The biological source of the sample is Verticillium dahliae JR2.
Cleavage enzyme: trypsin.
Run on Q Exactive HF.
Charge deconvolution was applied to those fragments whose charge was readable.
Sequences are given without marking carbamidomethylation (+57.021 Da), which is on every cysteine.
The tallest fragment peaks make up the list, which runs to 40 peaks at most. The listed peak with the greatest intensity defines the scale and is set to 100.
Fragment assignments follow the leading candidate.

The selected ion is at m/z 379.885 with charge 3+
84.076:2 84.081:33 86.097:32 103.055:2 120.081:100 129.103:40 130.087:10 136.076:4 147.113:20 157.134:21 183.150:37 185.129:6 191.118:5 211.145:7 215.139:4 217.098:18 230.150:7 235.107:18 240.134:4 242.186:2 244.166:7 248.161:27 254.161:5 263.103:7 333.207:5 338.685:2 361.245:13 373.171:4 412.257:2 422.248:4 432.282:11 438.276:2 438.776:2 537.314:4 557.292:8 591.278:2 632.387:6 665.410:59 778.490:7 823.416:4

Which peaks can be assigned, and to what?
147.113 y1+; 244.166 y2+; 412.257 y4+; 665.410 y6+; 333.207 y6++; 778.490 y7+; 438.276 y8++; 263.103 b2+; 129.103 y1-H2O+; 130.087 y1-NH3+; 235.107 a2+; 183.150 internal PL-CO; 211.145 internal PL; 254.161 internal PR; 632.387 internal PLPRPA; 84.081 Imm-K-NH3; 86.097 Imm-L/I; 120.081 Imm-F; 438.776 y8++ iso1

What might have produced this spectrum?
FDPLPRPAPK [99%]

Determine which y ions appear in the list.
y1, y2, y4, y6, y7 and y8.

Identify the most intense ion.
The signal at m/z 120.081 is annotated Imm-F: the immonium ion of phenylalanine.

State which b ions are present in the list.
b2.

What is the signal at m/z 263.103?
m/z 263.103: b2+, the first 2 residues (FD), charge 1+.